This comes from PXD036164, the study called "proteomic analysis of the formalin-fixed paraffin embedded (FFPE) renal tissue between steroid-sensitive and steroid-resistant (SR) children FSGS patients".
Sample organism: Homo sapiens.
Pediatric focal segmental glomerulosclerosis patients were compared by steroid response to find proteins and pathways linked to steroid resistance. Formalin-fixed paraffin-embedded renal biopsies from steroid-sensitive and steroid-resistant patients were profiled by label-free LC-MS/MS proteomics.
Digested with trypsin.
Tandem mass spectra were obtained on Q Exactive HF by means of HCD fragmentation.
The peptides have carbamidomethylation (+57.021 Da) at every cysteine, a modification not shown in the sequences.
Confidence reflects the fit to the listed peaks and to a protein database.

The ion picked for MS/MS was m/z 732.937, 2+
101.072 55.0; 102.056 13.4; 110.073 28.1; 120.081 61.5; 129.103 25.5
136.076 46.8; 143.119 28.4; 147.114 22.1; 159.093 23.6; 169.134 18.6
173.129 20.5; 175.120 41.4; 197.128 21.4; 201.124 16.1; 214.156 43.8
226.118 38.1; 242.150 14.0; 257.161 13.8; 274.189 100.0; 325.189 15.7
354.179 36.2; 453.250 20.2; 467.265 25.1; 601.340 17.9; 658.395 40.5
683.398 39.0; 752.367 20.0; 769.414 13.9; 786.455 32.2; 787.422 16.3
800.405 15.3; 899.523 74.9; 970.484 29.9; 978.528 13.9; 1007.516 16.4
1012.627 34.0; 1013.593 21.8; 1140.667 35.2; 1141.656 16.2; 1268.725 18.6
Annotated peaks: 101.072 immonium Q | 169.134 a2 | 175.120 y1 | 197.128 b2 | 214.156 internal-QI-CO | 226.118 internal-PQ | 242.150 internal-QI | 257.161 y2-NH3 | 274.189 y2 | 325.189 b3 | 354.179 internal-PQQ | 453.250 b4 | 467.265 internal-PQQI | 658.395 y6 | 683.398 y12²⁺ | 769.414 y7-NH3 | 786.455 y7 | 899.523 y8 | 1012.627 y9 | 1140.667 y10 | 1268.725 y11
Best candidate: VPQQILQGLVDVR
Certainty: 99%
Mods: none
Molecular formula: C65H113N19O19
Calculated mass: 1463.8460 Da
Bond coverage: 9 of 12
Organism: Homo sapiens
Measured neutral mass: 1463.859 Da
Residues the ladder does not order: G8-D11